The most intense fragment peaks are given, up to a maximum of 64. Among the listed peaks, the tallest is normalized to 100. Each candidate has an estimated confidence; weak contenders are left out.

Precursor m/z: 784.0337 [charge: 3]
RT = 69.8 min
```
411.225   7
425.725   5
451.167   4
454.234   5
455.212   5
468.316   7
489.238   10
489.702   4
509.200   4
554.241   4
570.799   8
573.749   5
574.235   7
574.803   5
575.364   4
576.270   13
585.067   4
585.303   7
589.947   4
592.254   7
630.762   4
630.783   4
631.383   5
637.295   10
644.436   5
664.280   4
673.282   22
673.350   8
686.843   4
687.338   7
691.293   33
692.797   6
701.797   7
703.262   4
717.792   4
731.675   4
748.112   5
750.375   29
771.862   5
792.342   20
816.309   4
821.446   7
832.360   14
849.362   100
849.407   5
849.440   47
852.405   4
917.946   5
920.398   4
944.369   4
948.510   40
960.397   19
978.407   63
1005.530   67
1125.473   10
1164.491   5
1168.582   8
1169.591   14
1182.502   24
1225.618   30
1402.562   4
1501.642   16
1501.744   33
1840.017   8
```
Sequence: DLDHGVLVVGYGFEGTDSNNNK
Confidence in the match: secure
Mods: none | Chemical formula: C101H152N28O37 | Calculated mass: 2349.0873 Da | Intensity explained: 75% | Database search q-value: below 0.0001 | Neutral mass: 2349.079 Da
Fragment annotation:
ion	m/z
y4	489.238
y9²⁺	489.702
y10-H2O²⁺	554.241
y5	576.270
b6	637.295
y12-H2O²⁺	664.280
y12²⁺	673.282
b13²⁺	686.843
y6	691.293
y13-H2O²⁺	692.797
y13²⁺	701.797
b7	750.375
y7	792.342
a8	821.446
y8	849.362
b8	849.440
b9	948.510
y9-H2O	960.397
y9	978.407
b10	1005.530
y10	1125.473
y11-H2O	1164.491
b11	1168.582
y11	1182.502
b12	1225.618
y13	1402.562
y14	1501.642
b14	1501.744

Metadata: The analysed material came from Bos taurus. Conditions of this sample: material: pool of 4 embryos; time: blastocyst. Digestion was done with trypsin. Source instrument: timsTOF.